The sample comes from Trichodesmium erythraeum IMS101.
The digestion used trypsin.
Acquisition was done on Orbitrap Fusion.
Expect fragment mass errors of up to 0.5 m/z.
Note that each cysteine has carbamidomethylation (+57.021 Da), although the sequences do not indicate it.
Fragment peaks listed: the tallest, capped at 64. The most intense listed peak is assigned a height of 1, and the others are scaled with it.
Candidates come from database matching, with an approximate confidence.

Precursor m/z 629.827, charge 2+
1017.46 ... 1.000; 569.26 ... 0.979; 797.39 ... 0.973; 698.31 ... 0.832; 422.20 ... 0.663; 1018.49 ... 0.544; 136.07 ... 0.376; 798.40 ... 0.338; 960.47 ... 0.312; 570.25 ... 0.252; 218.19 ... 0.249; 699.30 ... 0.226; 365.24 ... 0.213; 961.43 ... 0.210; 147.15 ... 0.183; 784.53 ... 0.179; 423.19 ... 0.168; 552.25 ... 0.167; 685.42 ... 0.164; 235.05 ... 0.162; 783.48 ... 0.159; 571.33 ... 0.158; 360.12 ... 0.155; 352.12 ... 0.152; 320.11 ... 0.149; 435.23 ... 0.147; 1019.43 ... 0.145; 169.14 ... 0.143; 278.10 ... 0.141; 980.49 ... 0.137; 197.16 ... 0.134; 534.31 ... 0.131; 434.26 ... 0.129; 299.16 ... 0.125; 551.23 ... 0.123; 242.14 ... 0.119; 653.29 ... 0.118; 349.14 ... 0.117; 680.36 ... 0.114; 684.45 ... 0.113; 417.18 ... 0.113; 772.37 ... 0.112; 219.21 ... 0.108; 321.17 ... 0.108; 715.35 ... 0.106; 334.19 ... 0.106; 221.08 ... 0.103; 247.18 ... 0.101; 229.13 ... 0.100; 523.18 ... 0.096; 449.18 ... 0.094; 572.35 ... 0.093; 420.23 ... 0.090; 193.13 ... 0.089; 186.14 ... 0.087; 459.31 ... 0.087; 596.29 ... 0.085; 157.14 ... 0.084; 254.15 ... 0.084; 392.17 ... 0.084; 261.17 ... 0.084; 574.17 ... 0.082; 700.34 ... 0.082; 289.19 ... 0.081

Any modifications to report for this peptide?
Modifications to report: none.

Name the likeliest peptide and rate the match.
- GAIGYVEFGFAK 0.99

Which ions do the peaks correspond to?
y9 at 1017.46 | y5 at 569.26 | y7 at 797.39 | y6 at 698.31 | y4 at 422.20 | y9 isotope at 1018.49 | Imm-Y at 136.07 | y7 isotope at 798.40 | y8 at 960.47 | y5 isotope at 570.25 | y2 at 218.19 | y6 isotope at 699.30 | y3 at 365.24 | y8 isotope at 961.43 | y1 at 147.15 | y4 isotope at 423.19 | y5-NH3 at 552.25 | a5 at 434.26 | b4 at 299.16 | y5-H2O at 551.23 | b3 at 242.14 | y6-H2O at 680.36

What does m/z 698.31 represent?
The m/z 698.31 peak is y6, meaning the last 6 residues (EFGFAK), charge 1+.

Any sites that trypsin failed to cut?
None were missed.

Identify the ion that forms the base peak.
m/z 1017.46 is y9: the last 9 residues (GYVEFGFAK), charge 1+.